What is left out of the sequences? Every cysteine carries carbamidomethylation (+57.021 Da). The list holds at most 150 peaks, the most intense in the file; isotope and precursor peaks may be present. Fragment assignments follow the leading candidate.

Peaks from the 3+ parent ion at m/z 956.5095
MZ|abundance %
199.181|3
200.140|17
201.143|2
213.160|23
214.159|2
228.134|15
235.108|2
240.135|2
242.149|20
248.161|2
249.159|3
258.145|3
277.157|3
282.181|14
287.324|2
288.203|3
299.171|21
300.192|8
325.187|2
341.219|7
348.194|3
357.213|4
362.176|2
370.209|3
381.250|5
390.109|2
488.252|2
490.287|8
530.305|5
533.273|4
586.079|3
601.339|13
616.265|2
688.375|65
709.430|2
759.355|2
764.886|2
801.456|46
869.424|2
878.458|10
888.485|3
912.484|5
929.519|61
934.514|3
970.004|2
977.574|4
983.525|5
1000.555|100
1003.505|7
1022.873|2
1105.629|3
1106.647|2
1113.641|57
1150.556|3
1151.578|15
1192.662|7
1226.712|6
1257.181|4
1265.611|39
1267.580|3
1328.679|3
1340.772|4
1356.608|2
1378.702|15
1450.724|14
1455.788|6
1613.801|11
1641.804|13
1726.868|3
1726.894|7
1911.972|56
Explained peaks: 288.203 y2 +IR, 530.305 y4 +NQ, 601.339 y5 +A, 688.375 y6 +S, 801.456 y7 +L, 929.519 y8 +Q, 1000.555 y9 +A, 1113.641 y10 +L, 1226.712 y11 +L, 1340.772 y12 +N, 1455.788 y13 +D, 213.160 b2 +VI, 300.192 b3 +S, 977.574 b9, 1105.629 b10 +Q, 1641.804 b14, 970.004 b17^2+ +LLA, 912.484 y8-NH3, 983.525 y9-NH3, 282.181 b3-H2O, 381.250 b4-H2O, 709.430 b7-H2O, 869.424 b15-NH3^2+, 1613.801 a14, 200.140 int AK, 228.134 int NL, 240.135 int KE-H2O, 242.149 int LQ, 258.145 int KE, 341.219 int NLL, 390.109 int CDN, 201.143 int AK isotope
Sequence: VISVAKEHLQFCDNLLAQLSANQIR
Certainty: near certain
Other contenders: none
Chemical formula: C125H207N37O38S
Calculated monoisotopic mass: 2866.5123 Da
Intensity explained: 66%
Bond coverage: 15 of 24
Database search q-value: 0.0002
From protein: Threonine--tRNA ligase (thrS, A0A060HL75)
Location: 523-547
Species: Nitrososphaera viennensis
Observed mass: 2866.507 Da
Order not fixed by the main ion series: V1-I2, V4-L9, F11-C12, N22-Q23, I24-R25

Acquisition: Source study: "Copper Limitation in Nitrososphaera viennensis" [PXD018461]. Sample species: Nitrososphaera viennensis EN76. The study examines how the soil ammonia-oxidizing archaeon Nitrososphaera viennensis responds to copper limitation induced by the chelator TETA. Transcriptomics compared copper-limited and copper-replete cultures. Proteomics covered only two copper-limited cultures harvested on day 13, with no control proteomes. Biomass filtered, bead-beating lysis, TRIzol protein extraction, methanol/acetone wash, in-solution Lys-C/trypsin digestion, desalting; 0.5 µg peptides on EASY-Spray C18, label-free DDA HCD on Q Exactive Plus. The sample: strain: EN76; material: cells; treatment: copper limitation (TETA chelator); time: 13 days; extract: TRIzol protein extract. Cleavage enzyme: trypsin. MS instrument: Q Exactive Plus. The software merged each recognised isotope cluster into one peak at charge 1.